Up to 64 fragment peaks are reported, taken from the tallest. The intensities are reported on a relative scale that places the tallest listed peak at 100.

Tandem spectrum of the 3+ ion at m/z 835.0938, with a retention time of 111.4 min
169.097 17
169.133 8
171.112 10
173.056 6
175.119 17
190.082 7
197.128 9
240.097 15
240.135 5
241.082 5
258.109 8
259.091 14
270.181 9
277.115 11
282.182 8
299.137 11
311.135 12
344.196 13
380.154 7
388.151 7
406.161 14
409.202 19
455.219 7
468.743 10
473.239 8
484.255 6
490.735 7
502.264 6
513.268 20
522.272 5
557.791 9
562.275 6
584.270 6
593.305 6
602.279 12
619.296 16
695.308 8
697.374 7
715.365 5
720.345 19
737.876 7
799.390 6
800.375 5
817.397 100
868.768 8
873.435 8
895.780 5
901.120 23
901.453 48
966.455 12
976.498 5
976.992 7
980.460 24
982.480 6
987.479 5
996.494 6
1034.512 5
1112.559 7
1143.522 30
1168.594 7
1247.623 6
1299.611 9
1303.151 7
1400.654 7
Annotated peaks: 190.082 = y2 +GN; 277.115 = y3 +S; 966.455 = y10; 1247.623 = y13 +PAI; 171.112 = b2 +VA; 270.181 = b3 +V; 173.056 = y2-NH3; 1168.594 = b13-NH3
Top hit: VAVLNEASTSAAAAPAIPVFSASTSGN [0.60]

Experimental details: Species listed for the study: Alteromonas macleodii and Ruegeria pomeroyi DSS-3. Digestion: trypsin. Instrument for these spectra: Orbitrap Fusion.